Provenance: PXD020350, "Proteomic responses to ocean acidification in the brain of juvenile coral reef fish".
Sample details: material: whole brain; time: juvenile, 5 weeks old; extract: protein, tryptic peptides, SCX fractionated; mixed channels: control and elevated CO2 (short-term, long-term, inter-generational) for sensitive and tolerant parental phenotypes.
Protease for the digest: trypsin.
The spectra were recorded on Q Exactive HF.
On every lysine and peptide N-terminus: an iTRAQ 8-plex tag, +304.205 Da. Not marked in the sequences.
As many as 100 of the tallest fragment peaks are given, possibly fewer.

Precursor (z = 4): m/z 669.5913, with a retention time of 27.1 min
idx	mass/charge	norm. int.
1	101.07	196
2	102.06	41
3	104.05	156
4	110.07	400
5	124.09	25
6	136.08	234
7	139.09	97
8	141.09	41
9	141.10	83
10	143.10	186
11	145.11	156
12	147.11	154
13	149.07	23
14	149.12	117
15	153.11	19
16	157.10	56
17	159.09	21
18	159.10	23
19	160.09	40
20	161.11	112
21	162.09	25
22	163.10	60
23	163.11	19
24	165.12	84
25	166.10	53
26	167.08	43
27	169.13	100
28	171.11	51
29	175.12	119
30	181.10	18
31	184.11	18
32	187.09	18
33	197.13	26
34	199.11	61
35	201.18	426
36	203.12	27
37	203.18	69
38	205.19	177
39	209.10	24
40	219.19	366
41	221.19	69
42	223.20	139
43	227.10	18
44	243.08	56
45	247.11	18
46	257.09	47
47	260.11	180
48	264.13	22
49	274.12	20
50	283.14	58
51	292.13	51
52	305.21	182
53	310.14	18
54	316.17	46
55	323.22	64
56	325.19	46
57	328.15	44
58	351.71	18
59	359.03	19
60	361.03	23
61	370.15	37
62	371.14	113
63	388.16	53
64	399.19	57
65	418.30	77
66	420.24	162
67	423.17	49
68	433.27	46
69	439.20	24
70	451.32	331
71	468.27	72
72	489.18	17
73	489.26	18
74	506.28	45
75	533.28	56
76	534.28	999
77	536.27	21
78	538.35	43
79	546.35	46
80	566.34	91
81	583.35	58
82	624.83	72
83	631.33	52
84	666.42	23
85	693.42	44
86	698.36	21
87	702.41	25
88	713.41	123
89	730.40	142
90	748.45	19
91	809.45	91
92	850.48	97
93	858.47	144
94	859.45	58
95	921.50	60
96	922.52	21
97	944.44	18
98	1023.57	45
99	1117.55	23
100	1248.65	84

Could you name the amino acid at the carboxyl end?
Lysine, i.e. K.

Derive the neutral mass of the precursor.
In daltons, 2674.336, from (m/z − 1.00728) × 4.

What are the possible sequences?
{"DNPVQMQYFPTEAHFDK": 0.99}

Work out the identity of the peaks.
* 101.07 = imm. Q
* 102.06 = imm. E
* 104.05 = imm. M
* 110.07 = imm. H
* 136.08 = imm. Y
* 305.21 = tag ion
* 310.14 = int. PTE-H2O
* 325.19 = int. PVQ
* 328.15 = int. PTE
* 388.16 = int. QMQ
* 399.19 = int. PTEA
* 420.24 = b1
* 439.20 = int. QYF
* 451.32 = y1
* 506.28 = a2
* 534.28 = b2
* 536.27 = y15++++
* 566.34 = y2
* 624.83 = y8++
* 631.33 = b3
* 698.36 = y9++
* 702.41 = a4
* 713.41 = y3
* 730.40 = b4
* 850.48 = y4
* 858.47 = b5
* 921.50 = y5
* 1117.55 = b7
* 1248.65 = y8